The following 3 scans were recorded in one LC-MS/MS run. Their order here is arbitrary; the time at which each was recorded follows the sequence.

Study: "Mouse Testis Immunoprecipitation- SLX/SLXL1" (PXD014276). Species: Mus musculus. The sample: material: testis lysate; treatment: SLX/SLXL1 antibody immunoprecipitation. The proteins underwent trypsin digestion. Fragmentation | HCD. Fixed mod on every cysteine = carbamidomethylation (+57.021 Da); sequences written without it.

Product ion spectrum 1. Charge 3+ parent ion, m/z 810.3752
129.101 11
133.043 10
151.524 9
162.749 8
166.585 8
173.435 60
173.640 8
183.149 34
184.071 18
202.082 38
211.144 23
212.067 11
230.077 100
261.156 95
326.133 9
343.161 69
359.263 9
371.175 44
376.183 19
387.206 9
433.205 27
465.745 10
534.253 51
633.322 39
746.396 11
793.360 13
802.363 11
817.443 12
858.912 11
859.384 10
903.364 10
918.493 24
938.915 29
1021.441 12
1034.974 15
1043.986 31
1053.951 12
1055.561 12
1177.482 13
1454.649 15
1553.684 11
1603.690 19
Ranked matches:
  NDIPICLSCGDEHTAIVTGN[+0.9840]NK | 95%
  NDIPICLSCGDEHTAIVTGNN[+0.9840]K | 5%
Explained peaks, taking the likeliest candidate: b2 = 230.077, y2 = 261.156, b3 = 343.161, y5 = 534.253, internal PIC = 371.175, y6 = 633.322, a2 = 202.082, internal IP-28 = 183.149, y19^2+ = 1043.986, y17^2+ = 938.915, y4 = 433.205, y9 = 918.493, internal IP = 211.144, y3 = 376.183, y15 = 1603.690, y19-18^2+ = 1034.974, y15-18^2+ = 793.360, y10 = 1055.561, y8 = 817.443, b2-18 = 212.067, y15^2+ = 802.363, y1-18 = 129.101, y7 = 746.396, immonium C(cam) = 133.043, b3-17 = 326.133, internal ICL = 387.206
Retention time: 99.2 min

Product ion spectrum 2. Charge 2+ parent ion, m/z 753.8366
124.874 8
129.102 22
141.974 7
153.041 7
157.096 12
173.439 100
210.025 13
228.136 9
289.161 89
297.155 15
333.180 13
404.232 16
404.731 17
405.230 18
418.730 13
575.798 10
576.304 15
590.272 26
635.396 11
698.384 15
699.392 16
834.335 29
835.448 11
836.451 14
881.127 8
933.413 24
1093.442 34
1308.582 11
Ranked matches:
  GVASVCVEDWN[+0.9840]NR | 98%
Explained peaks: y2 = 289.161, y8 = 1093.442, y6 = 834.335, y4 = 590.272, y7 = 933.413, a2 = 129.102, b4-18 = 297.155, b2 = 157.096, b3 = 228.136
Retention time: 90.2 min

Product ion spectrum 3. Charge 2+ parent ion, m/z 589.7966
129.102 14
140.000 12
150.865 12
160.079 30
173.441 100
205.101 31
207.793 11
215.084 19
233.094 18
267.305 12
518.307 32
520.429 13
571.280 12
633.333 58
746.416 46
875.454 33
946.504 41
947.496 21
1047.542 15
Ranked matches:
  MTAELN[+0.9840]NTKR | 95%
Explained peaks: y5 = 633.333, y6 = 746.416, y8 = 946.504, y7 = 875.454, y4 = 518.307, a2 = 205.101, b2-18 = 215.084, b2 = 233.094, y9 = 1047.542
Retention time: 38.3 min